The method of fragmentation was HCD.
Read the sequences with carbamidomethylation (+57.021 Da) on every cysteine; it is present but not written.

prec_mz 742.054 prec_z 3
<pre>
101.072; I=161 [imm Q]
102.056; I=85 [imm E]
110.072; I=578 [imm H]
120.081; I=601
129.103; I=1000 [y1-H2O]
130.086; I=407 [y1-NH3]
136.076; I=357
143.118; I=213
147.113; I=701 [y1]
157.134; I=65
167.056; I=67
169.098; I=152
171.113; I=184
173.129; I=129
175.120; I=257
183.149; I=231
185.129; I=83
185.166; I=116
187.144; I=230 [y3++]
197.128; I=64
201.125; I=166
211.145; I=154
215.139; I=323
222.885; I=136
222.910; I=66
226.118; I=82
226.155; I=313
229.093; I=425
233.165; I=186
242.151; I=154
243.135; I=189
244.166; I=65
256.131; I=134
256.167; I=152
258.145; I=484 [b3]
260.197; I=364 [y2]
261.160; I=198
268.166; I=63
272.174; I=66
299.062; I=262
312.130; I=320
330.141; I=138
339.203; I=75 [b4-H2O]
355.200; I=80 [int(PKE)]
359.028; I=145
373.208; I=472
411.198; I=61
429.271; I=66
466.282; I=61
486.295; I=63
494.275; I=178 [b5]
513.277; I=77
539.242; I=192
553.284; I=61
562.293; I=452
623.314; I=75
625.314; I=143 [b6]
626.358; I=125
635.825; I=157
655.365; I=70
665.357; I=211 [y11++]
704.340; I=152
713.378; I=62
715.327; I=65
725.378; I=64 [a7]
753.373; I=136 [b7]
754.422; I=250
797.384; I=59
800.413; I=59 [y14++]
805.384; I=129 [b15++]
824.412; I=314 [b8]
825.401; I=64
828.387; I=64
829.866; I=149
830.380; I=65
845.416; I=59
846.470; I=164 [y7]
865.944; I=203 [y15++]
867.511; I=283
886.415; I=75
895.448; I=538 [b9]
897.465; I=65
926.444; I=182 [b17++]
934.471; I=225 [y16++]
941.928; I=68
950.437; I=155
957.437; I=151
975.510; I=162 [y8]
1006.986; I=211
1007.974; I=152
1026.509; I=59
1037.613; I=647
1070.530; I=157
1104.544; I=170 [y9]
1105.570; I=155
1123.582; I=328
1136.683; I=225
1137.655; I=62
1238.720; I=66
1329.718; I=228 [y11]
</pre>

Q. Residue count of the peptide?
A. Number of residues: 20.

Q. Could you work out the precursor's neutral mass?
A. In daltons, 2223.140, from (m/z − 1.00728) × 3.

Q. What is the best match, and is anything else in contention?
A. SGIVHMQAAPKEECALEIIK
Reliability: firm
Lower-ranked matches: none found

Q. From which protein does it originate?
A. 11-beta-hydroxysteroid dehydrogenase 1 (HSD11B1, P28845), residues 228 to 247.

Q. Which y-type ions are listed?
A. y1, y2, y3, y7, y8, y9, y11, y14, y15 and y16.